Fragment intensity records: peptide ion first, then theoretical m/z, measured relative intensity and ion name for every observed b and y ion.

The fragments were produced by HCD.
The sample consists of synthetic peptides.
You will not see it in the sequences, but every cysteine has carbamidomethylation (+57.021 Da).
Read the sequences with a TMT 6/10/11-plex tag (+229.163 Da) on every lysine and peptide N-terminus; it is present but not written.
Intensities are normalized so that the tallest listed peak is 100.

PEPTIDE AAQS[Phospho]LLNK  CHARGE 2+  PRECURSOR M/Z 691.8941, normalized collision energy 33
301.207	100	b1
372.244	70	b2
376.276	97	y1
490.319	73	y2
500.303	67	b3
603.403	49	y3
716.487	42	y4
883.485	5	y5
893.469	5	b6
1007.512	6	b7

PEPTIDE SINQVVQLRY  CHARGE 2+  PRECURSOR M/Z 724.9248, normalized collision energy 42
317.202	51	b1
338.182	9	y2
430.286	22	b2
451.266	5	y3
544.329	45	b3
579.325	7	y4
672.388	100	b4
678.393	9	y5
771.456	55	b5
777.462	7	y6
870.525	20	b6
905.520	8	y7
998.583	10	b7
1019.563	11	y8
1111.667	4	b8
1132.647	15	y9

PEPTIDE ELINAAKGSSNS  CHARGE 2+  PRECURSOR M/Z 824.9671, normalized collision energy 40
359.213	100	b1
472.297	64	b2
585.381	25	b3
599.882	9	b7^2+
628.392	4	b8^2+
671.908	4	b9^2+
699.424	27	b4
715.424	2	b10^2+
770.461	20	b5
772.446	4	b11^2+
808.436	12	y6
841.498	12	b6
879.473	9	y7
950.510	6	y8
1064.553	10	y9
1177.637	4	y10
1290.721	3	y11